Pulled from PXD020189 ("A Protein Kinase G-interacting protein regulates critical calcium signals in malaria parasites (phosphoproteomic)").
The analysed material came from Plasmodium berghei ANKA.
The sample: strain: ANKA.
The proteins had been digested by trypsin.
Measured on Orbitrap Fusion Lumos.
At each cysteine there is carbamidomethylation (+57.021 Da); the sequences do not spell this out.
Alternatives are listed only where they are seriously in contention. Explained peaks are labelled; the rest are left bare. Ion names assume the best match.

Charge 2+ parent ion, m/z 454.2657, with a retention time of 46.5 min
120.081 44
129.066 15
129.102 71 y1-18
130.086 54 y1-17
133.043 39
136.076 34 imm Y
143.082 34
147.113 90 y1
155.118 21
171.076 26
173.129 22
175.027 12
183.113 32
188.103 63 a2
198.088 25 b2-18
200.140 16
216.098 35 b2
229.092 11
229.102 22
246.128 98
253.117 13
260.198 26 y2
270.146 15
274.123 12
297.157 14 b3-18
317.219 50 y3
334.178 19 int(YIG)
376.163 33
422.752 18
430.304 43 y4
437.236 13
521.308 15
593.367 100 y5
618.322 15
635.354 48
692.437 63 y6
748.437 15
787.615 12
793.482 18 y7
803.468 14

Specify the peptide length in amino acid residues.
8 residues long.

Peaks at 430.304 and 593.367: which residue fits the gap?
The spacing comes out at 163.063. That corresponds to tyrosine (Y), residue mass 163.063.

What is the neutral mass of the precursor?
The m/z less the proton mass (1.00728), all multiplied by 2, is 906.517 Da.

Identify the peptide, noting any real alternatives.
NTVYIGIK
Chance of being right: 99%
Next best: -

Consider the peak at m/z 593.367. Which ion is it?
The m/z 593.367 peak is y5, meaning the last 5 residues (YIGIK), charge 1+.

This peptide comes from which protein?
Gamma-tubulin complex component, putative (PBANKA_0834300, A0A509AP90), residues 566 to 573.